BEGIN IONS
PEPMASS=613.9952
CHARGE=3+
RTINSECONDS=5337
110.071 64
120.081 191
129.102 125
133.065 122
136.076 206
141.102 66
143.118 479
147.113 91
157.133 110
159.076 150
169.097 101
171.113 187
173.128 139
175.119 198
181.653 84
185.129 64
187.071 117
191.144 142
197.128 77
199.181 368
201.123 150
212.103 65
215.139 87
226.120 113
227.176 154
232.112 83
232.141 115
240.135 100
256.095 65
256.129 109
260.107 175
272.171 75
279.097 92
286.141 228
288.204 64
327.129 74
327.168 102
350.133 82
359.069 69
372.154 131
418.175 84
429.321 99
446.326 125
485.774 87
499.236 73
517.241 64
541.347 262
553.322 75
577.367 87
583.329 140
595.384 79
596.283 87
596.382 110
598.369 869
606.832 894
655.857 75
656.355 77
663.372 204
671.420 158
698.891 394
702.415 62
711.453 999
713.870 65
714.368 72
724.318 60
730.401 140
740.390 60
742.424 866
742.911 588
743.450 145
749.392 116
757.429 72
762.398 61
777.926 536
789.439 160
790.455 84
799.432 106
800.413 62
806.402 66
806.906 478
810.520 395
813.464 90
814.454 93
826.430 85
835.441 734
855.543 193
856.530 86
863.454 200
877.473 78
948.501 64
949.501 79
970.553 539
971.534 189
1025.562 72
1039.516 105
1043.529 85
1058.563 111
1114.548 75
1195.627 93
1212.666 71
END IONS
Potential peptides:
#1 GLDASALPQMVTVERPR	confident
Modified residues: none
Monoisotopic mass: 1838.9673 Da
Precursor error: -1.9 ppm
Intensity explained: 24%
Bonds covered: 8 of 16
Source protein: Arginine--tRNA ligase (argS, P9WFW5)
Organism: Mycobacterium tuberculosis
Neutral mass: 1838.964 Da
Ions assigned:
a2	143.118
b2	171.113
y1	175.119
y2	272.171
b3	286.141
y10++	606.832
y11++	663.372
y12++	698.891
y6	757.429
y14++	777.926
y15-H2O++	826.430
y15++	835.441
y10-NH3	1195.627
y10	1212.666

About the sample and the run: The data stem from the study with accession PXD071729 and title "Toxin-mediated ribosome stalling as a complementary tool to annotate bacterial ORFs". Sampled organism(s): Mycobacterium tuberculosis H37Rv. Enzyme: trypsin. Data were collected on Orbitrap Eclipse.